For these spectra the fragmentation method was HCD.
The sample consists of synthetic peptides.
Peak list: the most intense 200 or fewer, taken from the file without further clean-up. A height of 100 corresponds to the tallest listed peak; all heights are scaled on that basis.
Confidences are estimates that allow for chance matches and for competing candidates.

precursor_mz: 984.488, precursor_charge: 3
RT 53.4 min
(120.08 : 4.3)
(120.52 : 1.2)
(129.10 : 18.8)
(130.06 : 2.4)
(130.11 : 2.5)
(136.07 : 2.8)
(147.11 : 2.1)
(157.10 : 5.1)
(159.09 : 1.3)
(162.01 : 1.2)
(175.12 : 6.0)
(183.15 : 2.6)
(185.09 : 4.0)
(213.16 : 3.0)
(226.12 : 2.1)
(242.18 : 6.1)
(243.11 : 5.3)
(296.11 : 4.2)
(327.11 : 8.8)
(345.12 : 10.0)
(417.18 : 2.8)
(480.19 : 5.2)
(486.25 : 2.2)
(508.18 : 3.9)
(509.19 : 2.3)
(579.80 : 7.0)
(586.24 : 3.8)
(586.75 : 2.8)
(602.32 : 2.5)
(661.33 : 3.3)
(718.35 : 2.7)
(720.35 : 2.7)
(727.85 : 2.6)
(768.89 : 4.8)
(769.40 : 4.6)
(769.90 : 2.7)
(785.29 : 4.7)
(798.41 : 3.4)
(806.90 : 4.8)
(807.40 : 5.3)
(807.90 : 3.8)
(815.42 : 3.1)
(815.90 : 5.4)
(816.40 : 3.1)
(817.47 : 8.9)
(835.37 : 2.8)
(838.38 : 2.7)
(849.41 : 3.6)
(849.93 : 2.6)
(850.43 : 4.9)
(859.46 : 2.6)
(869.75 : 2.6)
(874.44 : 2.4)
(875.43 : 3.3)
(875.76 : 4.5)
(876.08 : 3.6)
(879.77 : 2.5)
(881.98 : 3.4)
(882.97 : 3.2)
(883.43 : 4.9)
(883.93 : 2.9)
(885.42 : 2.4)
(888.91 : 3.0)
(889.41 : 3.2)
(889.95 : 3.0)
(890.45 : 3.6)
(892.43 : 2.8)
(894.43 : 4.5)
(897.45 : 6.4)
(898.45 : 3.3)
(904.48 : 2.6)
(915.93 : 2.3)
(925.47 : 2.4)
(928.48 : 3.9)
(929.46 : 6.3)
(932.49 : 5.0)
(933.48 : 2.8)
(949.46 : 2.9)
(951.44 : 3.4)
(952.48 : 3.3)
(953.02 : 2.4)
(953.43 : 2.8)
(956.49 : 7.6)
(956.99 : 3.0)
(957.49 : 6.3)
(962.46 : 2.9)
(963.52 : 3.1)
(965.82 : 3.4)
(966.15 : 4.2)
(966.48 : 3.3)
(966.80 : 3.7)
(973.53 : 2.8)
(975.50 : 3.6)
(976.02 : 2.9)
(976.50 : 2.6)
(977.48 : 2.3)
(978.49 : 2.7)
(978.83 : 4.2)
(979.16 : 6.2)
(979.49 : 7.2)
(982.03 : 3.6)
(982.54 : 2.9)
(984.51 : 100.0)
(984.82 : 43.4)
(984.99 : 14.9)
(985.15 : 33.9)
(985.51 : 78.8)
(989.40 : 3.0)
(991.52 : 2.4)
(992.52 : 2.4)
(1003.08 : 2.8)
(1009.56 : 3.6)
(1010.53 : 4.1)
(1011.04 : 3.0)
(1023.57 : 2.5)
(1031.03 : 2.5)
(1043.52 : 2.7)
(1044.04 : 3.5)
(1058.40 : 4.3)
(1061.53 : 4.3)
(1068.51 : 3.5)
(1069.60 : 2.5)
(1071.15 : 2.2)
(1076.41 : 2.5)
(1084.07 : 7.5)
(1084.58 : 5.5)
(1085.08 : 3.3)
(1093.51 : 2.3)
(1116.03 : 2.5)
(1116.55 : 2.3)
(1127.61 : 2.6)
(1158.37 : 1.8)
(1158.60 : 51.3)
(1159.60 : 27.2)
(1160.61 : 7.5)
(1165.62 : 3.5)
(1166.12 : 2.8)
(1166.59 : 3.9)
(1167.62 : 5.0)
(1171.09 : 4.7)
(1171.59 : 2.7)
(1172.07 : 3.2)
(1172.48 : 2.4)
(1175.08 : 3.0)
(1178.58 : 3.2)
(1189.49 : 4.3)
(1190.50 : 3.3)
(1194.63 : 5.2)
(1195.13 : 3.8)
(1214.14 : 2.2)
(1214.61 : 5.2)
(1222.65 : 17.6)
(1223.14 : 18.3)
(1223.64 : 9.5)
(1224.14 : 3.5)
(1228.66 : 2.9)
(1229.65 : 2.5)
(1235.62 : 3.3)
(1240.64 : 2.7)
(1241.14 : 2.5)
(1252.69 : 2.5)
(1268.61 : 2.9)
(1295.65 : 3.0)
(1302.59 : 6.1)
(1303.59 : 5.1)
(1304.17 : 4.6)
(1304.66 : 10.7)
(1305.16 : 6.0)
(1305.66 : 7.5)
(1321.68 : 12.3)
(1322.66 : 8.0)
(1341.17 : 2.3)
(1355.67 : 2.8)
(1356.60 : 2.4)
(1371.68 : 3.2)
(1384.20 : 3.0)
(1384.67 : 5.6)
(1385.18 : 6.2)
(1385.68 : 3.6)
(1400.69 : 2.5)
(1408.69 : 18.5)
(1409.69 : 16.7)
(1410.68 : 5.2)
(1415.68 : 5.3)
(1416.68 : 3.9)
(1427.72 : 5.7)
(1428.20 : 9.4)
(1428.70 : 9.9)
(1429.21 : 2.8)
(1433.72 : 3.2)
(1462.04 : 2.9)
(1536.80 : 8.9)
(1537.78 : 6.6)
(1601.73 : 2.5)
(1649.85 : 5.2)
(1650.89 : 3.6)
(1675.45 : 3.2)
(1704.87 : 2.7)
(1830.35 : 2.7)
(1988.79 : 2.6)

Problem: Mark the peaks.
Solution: 175.12 y(1), 817.47 y(7), 932.49 y(8), 1061.53 y(9), 1158.60 y(10), 579.80 y(10)^2+, 1321.68 y(11), 661.33 y(11)^2+, 1408.69 y(12), 1536.80 y(13), 768.89 y(13)^2+, 1649.85 y(14), 881.98 y(15)^2+, 982.03 y(17)^2+, 1084.07 y(19)^2+, 1165.62 y(20)^2+, 1222.65 y(22)^2+, 1304.17 y(23)^2+, 1384.20 y(24)^2+, 1427.72 y(25)^2+, 185.09 b(2), 345.12 b(3), 508.18 b(4), 785.29 b(7), 989.40 b(9), 1076.41 b(10), 1189.49 b(11), 1302.59 b(12), 1415.68 b(13), 815.90 b(15)^2+, 897.45 b(16)^2+, 1175.08 b(21)^2+, 1043.52 y(9)-18, 1304.66 y(11)-17, 973.53 y(17)-17^2+, 1214.14 y(22)-17^2+, 1295.65 y(23)-17^2+, 327.11 b(3)-18, 1058.40 b(10)-18, 806.90 b(15)-18^2+, 807.40 b(15)-17^2+, 888.91 b(16)-17^2+, 157.10 a(2), 480.19 a(4), 978.49 parent-18^3+, 213.16 VI internal, 242.18 LK internal, 120.08 imm. F, 136.07 imm. Y, 769.40 y(13)^2+ 13C, 769.90 y(13)^2+ 13C2, 816.40 b(15)^2+ 13C, 889.41 b(16)-17^2+ 13C, 978.83 parent-18^3+ 13C, 979.16 parent-18^3+ 13C2, 979.49 parent-18^3+ 13C3, 982.54 y(17)^2+ 13C, 1084.58 y(19)^2+ 13C, 1085.08 y(19)^2+ 13C2, 1159.60 y(10) 13C, 1166.12 y(20)^2+ 13C, 1190.50 b(11) 13C, 1303.59 b(12) 13C, 1305.66 y(11)-17 13C, 1409.69 y(12) 13C, 1416.68 b(13) 13C

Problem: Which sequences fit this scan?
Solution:
1. PSC(cam)YGGYGFSILLKSYPEDTISEVIR | very high, 99%

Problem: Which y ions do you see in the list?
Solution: y1, y7, y8, y9, y10, y11, y12, y13, y14, y15, y17, y19, y20, y22, y23, y24 and y25.

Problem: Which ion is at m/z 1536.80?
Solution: m/z 1536.80 is due to y(13), that is, the last 13 residues (KSYPEDTISEVIR), charge 1+.

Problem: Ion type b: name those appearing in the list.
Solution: b2, b3, b4, b7, b9, b10, b11, b12, b13, b15, b16 and b21.